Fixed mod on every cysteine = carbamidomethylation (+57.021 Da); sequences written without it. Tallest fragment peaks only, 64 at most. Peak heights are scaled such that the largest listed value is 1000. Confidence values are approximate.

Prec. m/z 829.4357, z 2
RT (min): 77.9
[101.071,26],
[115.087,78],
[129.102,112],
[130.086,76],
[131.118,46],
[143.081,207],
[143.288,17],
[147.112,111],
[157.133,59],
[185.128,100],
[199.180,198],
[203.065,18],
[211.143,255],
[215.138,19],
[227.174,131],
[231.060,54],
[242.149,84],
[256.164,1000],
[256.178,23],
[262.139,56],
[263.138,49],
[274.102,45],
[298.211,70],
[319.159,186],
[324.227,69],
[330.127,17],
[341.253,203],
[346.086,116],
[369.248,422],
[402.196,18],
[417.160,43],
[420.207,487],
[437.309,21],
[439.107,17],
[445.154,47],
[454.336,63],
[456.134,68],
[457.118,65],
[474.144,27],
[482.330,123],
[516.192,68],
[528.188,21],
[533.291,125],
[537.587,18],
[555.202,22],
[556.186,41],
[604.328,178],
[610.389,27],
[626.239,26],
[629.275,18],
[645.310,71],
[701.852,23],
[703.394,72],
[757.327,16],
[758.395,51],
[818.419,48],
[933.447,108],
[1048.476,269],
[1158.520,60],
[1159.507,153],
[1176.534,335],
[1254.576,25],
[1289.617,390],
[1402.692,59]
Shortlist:
- AALILQDDDVAITGDK [almost certain]
PTMs: none | Monoisotopic mass: 1656.8570 Da | Precursor mass error: -0.1 ppm | Share of listed intensity explained: 87% | Bonds covered: 14 of 15 | Observed mass: 1656.857 Da | Stretches of unproven order: none
Fragment annotation: 101.071 [imm(Q)], 115.087 [a2], 129.102 [y1-H2O], 130.086 [y1-NH3], 143.081 [b2], 147.112 [y1], 157.133 [internal AL-CO], 185.128 [internal AL], 199.180 [internal LI-CO], 203.065 [internal DD-CO], 215.138 [internal IT], 227.174 [internal LI], 231.060 [internal DD], 242.149 [internal LQ], 256.164 [b3], 262.139 [y2], 274.102 [internal TGD], 298.211 [internal ALI], 319.159 [y3], 330.127 [internal DDV], 341.253 [a4], 346.086 [internal DDD], 369.248 [b4], 402.196 [y4-H2O], 420.207 [y4], 445.154 [internal DDDV], 454.336 [a5], 474.144 [internal QDDD], 482.330 [b5], 533.291 [y5], 604.328 [y6], 610.389 [b6], 645.310 [y12++], 701.852 [y13++], 703.394 [y7], 758.395 [y14++], 818.419 [y8], 933.447 [y9], 1048.476 [y10], 1158.520 [y11-H2O], 1159.507 [y11-NH3], 1176.534 [y11], 1289.617 [y12], 1402.692 [y13]

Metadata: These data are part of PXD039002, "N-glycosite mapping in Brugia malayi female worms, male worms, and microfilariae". Sample organism: Brugia malayi. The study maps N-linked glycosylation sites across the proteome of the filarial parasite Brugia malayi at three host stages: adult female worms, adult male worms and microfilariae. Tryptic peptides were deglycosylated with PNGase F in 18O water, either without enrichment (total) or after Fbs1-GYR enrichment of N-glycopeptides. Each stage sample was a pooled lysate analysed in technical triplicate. Recorded for this sample: material: whole worms; time: adult female; treatment: PNGase F deglycosylation in 18O water; extract: total tryptic peptides (no enrichment). Peptides were produced with trypsin as the protease. Precursors were fragmented using HCD; instrument: Q Exactive.